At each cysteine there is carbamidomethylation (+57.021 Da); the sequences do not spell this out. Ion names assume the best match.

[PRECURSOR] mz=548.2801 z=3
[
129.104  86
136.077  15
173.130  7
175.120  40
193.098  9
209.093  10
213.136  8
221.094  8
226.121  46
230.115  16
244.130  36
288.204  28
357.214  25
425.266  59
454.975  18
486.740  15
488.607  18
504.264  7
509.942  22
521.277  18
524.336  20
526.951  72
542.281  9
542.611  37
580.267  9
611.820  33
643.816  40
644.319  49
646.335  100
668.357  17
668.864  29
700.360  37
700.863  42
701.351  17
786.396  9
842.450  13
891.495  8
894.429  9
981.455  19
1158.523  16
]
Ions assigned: 175.12: y1 | 288.20: y2 | 425.27: y3 | 213.14: y3^2+ | 524.34: y4 | 786.40: y6 | 1158.52: y9 | 643.82: y10^2+ | 700.36: y11^2+ | 509.94: y12^3+ | 244.13: b2 | 357.21: b3 | 486.74: b8^2+ | 611.82: y10-64^2+ | 668.36: y11-64^2+ | 226.12: b2-18 | 526.95: p-64^3+ | 542.28: p-18^3+ | 542.61: p-17^3+ | 644.32: y10^2+ M+1 | 700.86: y11^2+ M+1
Assignment: DKIKDEQDM(ox)VHIR - secure, 99%
Elemental formula: C68H115N21O24S; Theoretical neutral mass: 1641.8145 Da; Mass error: +2.4 ppm; Matched intensity: 61%; Backbone bonds with an ion: 10 of 12

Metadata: Species sampled: Homo sapiens. Cleaved with trypsin. Tandem mass spectra were obtained by HCD.